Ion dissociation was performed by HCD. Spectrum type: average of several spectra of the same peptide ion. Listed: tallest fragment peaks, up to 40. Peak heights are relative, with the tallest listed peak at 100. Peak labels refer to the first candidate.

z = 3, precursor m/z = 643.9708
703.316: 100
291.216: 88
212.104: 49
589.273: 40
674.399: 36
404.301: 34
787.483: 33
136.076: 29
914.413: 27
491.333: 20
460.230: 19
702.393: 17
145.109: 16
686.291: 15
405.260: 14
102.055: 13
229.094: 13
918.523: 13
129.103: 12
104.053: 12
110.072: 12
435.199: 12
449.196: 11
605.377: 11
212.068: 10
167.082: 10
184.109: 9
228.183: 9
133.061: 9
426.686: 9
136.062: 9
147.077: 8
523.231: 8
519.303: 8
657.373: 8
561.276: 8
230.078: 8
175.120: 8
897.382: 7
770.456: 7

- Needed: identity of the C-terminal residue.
  K (lysine).

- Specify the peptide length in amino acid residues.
  14 residues.

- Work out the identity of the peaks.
  * 291.216 = y1
* 404.301 = y2
* 491.333 = y3
* 605.377 = y4
* 460.230 = b3
* 589.273 = b4
* 703.316 = b5
* 914.413 = b7
* 674.399 = y5-H3PO4
* 787.483 = y6-H3PO4
* 918.523 = y7-H3PO4
* 686.291 = b5-NH3
* 897.382 = b7-NH3
* 561.276 = a4
* 184.109 = int. NP-CO
* 212.104 = int. NP
* 229.094 = int. NN
* 102.055 = imm E
* 104.053 = imm M
* 145.109 = cleaved tag

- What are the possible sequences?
  (itraq4)-SNNENPNMLS(ph)NSLK(itraq4) (prob. 0.99)